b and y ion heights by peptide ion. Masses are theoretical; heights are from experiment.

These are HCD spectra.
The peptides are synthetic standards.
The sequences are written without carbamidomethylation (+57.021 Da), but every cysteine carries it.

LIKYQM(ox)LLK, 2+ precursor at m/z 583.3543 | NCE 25
x=147.113 y=10 y1; x=227.175 y=15 b2; x=260.197 y=4 y2;
x=355.270 y=2 b3; x=373.281 y=1 y3; x=397.217 y=1 b6^2+;
x=453.760 y=3 b7^2+; x=470.270 y=100 y7^2+; x=510.302 y=1 b8^2+;
x=518.334 y=5 b4; x=520.316 y=3 y4; x=526.812 y=22 y8^2+;
x=646.392 y=1 b5; x=648.375 y=8 y5; x=793.428 y=5 b6;
x=811.438 y=34 y6; x=906.512 y=4 b7; x=939.533 y=39 y7;
x=1019.596 y=6 b8; x=1052.617 y=1 y8

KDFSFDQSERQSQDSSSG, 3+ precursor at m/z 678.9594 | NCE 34
x=163.071 y=100 y2; x=244.129 y=27 b2; x=250.103 y=13 y3;
x=313.153 y=15 b5^2+; x=370.666 y=6 b6^2+; x=391.198 y=15 b3;
x=478.230 y=11 b4; x=620.783 y=10 b10^2+; x=625.298 y=17 b5;
x=684.813 y=15 b11^2+; x=728.329 y=26 b12^2+; x=740.325 y=32 b6;
x=792.358 y=24 b13^2+; x=849.871 y=54 b14^2+; x=868.384 y=13 b7;
x=893.387 y=23 b15^2+

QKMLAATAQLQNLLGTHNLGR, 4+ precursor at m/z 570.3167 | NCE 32
x=175.119 y=31 y1; x=232.140 y=8 y2; x=251.146 y=8 b4^2+;
x=298.667 y=6 y5^2+; x=345.224 y=11 y3; x=349.191 y=8 y6^2+;
x=372.707 y=12 b7^2+; x=377.701 y=21 y7^2+; x=408.226 y=9 b8^2+;
x=408.227 y=9 y11^3+; x=434.243 y=39 y8^2+; x=459.267 y=21 y4;
x=472.255 y=12 b9^2+; x=490.785 y=20 y9^2+; x=547.807 y=47 y10^2+;
x=572.323 y=16 b5; x=596.326 y=36 y5; x=611.836 y=76 y11^2+;
x=643.360 y=16 b6; x=645.347 y=8 b18^3+; x=649.848 y=16 b12^2+;
x=668.378 y=95 y12^2+; x=697.374 y=26 y6; x=706.390 y=10 b13^2+;
x=732.408 y=31 y13^2+; x=744.407 y=16 b7; x=754.395 y=100 y7;
x=767.926 y=16 y14^2+; x=815.444 y=15 b8; x=818.450 y=13 y15^2+;
x=867.480 y=51 y8; x=943.503 y=15 b9; x=980.564 y=10 y9;
x=1094.607 y=16 y10

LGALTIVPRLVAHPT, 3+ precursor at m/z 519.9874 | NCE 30
x=120.066 y=13 y1; x=171.113 y=62 b2; x=217.118 y=100 y2;
x=242.150 y=56 b3; x=354.177 y=5 y3; x=355.234 y=7 b4;
x=445.764 y=7 y8^2+; x=456.282 y=3 b5; x=495.298 y=13 y9^2+;
x=551.840 y=25 y10^2+; x=602.364 y=74 y11^2+; x=658.906 y=34 y12^2+;
x=694.425 y=29 y13^2+; x=722.935 y=80 y14^2+; x=890.521 y=12 y8;
x=989.589 y=7 y9; x=1034.672 y=3 b10; x=1102.673 y=3 y10;
x=1204.778 y=4 b12

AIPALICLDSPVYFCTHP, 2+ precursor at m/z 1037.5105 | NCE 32
x=116.071 y=1 y1; x=185.128 y=5 b2; x=253.130 y=10 y2;
x=282.181 y=100 b3; x=353.218 y=35 b4; x=354.177 y=4 y3;
x=466.302 y=30 b5; x=514.208 y=16 y4; x=579.386 y=4 b6;
x=661.276 y=15 y5; x=739.417 y=4 b7; x=824.340 y=14 y6;
x=923.408 y=4 y7; x=945.450 y=3 y16^2+; x=1020.461 y=18 y8;
x=1054.560 y=1 b10; x=1107.493 y=24 y9; x=1222.520 y=16 y10;
x=1250.681 y=1 b12; x=1335.604 y=11 y11; x=1495.634 y=24 y12;
x=1608.719 y=10 y13; x=1721.803 y=2 y14; x=1792.840 y=1 y15

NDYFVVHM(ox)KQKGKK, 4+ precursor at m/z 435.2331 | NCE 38
x=147.113 y=87 y1; x=230.077 y=20 b2; x=275.208 y=18 y2;
x=332.229 y=40 y3; x=334.196 y=15 y8^3+; x=358.742 y=4 y6^2+;
x=367.218 y=16 y9^3+; x=393.140 y=7 b3; x=432.260 y=24 y7^2+;
x=449.264 y=15 y11^3+; x=460.324 y=18 y4; x=500.790 y=100 y8^2+;
x=550.324 y=65 y9^2+; x=588.383 y=15 y5; x=599.858 y=32 y10^2+;
x=673.392 y=15 y11^2+; x=716.478 y=26 y6; x=863.513 y=21 y7;
x=1000.572 y=7 y8

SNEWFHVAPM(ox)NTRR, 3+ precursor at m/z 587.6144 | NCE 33
x=175.119 y=96 y1; x=202.082 y=78 b2; x=331.125 y=73 b3;
x=395.703 y=13 y6^2+; x=431.222 y=27 y7^2+; x=480.756 y=60 y8^2+;
x=517.204 y=9 b4; x=549.285 y=94 y9^2+; x=622.819 y=100 y10^2+;
x=715.859 y=53 y11^2+; x=780.380 y=41 y12^2+; x=801.331 y=10 b6

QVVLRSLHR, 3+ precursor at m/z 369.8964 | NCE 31
x=175.119 y=70 y1; x=312.178 y=13 y2; x=334.701 y=14 y5^2+;
x=391.243 y=69 y6^2+; x=425.262 y=7 y3; x=440.777 y=100 y7^2+;
x=490.312 y=15 y8^2+; x=512.294 y=19 y4